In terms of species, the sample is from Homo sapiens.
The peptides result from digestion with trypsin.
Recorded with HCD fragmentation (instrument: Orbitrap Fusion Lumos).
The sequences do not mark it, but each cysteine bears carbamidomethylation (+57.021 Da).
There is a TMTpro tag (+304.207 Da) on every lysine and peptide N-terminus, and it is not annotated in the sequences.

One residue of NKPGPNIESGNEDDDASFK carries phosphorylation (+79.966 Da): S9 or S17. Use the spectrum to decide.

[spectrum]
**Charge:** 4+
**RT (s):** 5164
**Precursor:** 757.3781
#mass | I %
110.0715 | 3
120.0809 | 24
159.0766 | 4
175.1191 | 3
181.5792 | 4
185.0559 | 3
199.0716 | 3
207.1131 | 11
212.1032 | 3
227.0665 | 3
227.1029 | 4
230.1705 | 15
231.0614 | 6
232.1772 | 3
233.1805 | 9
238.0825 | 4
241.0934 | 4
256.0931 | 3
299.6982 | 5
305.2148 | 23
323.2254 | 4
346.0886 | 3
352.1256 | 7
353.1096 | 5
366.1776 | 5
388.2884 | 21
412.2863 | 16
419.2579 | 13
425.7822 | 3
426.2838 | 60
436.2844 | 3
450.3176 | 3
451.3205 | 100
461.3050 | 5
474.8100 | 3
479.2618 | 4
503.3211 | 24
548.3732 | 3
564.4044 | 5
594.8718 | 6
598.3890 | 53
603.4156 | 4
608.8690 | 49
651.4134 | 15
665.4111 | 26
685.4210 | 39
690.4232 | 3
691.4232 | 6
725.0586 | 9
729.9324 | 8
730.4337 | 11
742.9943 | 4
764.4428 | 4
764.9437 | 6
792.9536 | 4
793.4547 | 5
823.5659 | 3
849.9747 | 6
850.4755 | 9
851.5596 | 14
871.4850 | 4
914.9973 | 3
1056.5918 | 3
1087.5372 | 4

Agreement with y3 at 685.4210 and y5 at 871.4850 is found for S9 but not for S17. Localized to S9: NKPGPNIES(+79.97)GNEDDDASFK.

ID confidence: 0.99
Explained peaks:
- 451.3205: y1
- 426.2838: b2^2+
- 598.3890: y2
- 608.8690: b6^2+
- 685.4210: y3
- 665.4111: b7^2+
- 503.3211: b4^2+
- 120.0809: Imm-F
- 305.2148: whole tag
- 851.5596: b2
- 419.2579: b1
- 730.4337: b8^2+ iso1
- 850.4755: b11-98^2+ iso1
- 729.9324: b8^2+
- 231.0614: int(DD)
- 764.9437: b9-98^2+ iso1
- 849.9747: b11-98^2+
- 793.4547: b10-98^2+ iso1
- 299.6982: y2^2+
- 366.1776: int(PGPN)
- 764.4428: b9-98^2+
- 479.2618: int(PGPNI)
- 792.9536: b10-98^2+
- 159.0766: int(AS)
- 871.4850: y5
- 212.1032: int(PN)
- 474.8100: b3^2+
- 823.5659: a2
- 346.0886: int(DDD)